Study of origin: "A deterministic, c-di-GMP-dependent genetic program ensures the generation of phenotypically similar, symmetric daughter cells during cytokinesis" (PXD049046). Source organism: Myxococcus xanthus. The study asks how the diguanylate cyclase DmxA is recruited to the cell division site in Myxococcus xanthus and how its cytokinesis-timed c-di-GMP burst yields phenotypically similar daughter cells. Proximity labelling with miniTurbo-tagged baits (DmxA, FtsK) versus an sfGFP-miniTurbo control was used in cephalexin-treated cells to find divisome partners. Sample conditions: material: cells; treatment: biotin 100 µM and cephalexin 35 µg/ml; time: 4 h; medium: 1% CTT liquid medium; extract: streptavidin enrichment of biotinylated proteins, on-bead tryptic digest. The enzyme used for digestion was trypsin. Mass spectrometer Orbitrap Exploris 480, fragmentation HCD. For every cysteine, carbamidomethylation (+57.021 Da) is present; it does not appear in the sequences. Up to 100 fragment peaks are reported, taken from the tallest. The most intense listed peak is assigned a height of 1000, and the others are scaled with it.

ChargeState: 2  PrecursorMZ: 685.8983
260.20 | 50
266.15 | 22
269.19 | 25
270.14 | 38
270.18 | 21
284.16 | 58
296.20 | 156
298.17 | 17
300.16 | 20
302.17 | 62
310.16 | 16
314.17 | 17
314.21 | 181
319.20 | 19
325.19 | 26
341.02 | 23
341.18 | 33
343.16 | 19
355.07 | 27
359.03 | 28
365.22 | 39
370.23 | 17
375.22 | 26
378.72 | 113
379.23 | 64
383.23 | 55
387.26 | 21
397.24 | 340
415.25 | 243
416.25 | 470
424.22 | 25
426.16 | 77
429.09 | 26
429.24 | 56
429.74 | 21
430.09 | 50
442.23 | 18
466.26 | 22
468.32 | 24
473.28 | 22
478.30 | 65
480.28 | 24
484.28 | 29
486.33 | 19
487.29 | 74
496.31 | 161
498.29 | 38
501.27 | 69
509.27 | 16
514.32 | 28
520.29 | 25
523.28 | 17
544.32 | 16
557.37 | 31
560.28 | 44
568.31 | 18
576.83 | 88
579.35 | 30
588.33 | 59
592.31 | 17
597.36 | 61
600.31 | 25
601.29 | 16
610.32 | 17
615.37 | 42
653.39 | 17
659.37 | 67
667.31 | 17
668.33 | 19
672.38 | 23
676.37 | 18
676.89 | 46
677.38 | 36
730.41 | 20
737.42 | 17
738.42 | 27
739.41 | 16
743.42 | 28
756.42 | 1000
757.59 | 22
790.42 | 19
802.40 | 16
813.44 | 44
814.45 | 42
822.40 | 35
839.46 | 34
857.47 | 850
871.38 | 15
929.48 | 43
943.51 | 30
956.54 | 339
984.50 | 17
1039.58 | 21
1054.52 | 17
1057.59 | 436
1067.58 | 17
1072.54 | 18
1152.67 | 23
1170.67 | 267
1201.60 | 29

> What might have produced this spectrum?
TVLTVTPATAPATK [confident]

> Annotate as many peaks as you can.
internal TPA (270.14), b3-18 (296.20), internal VTP (298.17), y3-17 (302.17), b3 (314.21), y3 (319.20), internal PATA (341.18), y8(2+) (378.72), b4-18 (397.24), b4 (415.25), y4 (416.25), y9(2+) (429.24), a5 (486.33), y5 (487.29), b5-18 (496.31), b5 (514.32), y11-18(2+) (520.29), y12-18(2+) (576.83), y6 (588.33), b6-18 (597.36), b6 (615.37), y7 (659.37), prec-18(2+) (676.89), prec-17(2+) (677.38), y8-18 (738.42), y8-17 (739.41), y8 (756.42), y9-18 (839.46), y9 (857.47), y10 (956.54), y11-18 (1039.58), y11 (1057.59), y12-18 (1152.67), y12 (1170.67)

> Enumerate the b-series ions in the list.
b3, b4, b5 and b6.

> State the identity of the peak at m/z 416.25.
You are looking at y4 at m/z 416.25, which corresponds to the last 4 residues (PATK), charge 1+.

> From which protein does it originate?
Peptidase, M16 (Pitrilysin) family (MXAN_1623, Q1DBU8), residues 461 to 474.